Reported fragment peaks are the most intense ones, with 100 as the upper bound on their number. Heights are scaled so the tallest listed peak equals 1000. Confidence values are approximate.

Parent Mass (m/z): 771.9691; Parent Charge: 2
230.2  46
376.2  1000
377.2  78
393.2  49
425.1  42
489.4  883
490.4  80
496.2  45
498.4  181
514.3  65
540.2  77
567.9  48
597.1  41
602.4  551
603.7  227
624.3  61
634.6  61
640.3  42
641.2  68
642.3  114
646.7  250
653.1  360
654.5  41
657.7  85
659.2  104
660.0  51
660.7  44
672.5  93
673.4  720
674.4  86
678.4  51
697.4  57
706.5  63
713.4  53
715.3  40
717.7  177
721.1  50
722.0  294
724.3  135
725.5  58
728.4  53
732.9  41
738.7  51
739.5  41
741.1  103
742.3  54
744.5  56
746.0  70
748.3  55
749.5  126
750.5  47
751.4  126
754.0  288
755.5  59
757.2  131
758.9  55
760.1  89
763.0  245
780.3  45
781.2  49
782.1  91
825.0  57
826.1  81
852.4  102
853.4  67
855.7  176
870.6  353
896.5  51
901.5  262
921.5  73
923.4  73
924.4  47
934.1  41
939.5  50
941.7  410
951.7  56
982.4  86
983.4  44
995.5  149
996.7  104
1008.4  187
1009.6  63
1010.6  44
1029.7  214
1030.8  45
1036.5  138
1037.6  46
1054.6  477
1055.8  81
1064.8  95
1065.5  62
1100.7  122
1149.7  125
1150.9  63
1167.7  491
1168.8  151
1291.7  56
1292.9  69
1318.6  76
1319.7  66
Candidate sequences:
1. LDTLAQEVALLK[+229.1629] - 99%
PTMs: a TMT 6/10/11-plex tag on K12
Chemical formula: C67[13C]4H124N15[15N]O21
Calculated mass: 1541.9231 Da
Cleavages seen: 7 of 11
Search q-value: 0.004
Taxon: Homo sapiens
Precursor neutral mass: 1541.924 Da
Residues whose order the peaks leave open: L1-L4, E7-V8
Annotated peaks:
376.2	y1
489.4	y2
602.4	y3
673.4	y4
901.5	y6
1029.7	y7
1100.7	y8
514.3	b5
642.3	b6
870.6	b8
1054.6	b10
1167.7	b11
755.5	y5-17
496.2	b5-18
624.3	b6-18
852.4	b8-18
1036.5	b10-18
1149.7	b11-18
763.0	precursor-18(2+)
377.2	y1+i
490.4	y2+i
674.4	y4+i
1030.8	y7+i
1055.8	b10+i
1150.9	b11-18+i
1168.8	b11+i

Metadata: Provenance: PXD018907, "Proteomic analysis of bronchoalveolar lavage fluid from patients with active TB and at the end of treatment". The sample was prepared from Homo sapiens. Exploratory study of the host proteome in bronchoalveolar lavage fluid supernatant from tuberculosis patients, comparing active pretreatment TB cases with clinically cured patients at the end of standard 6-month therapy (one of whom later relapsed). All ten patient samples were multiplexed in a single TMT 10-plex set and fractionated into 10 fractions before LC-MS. Sample details: material: bronchoalveolar lavage fluid supernatant; mixed groups: active TB pretreatment and end of treatment in one TMT set; extract: albumin and IgG depleted, C18 StageTip fractionated peptides; fraction: fraction 3. Digestion enzyme: trypsin. For these measurements the instrument was Orbitrap Fusion Lumos and fragmentation was done by CID. MS2 resolution: low (0.5 m/z tolerance).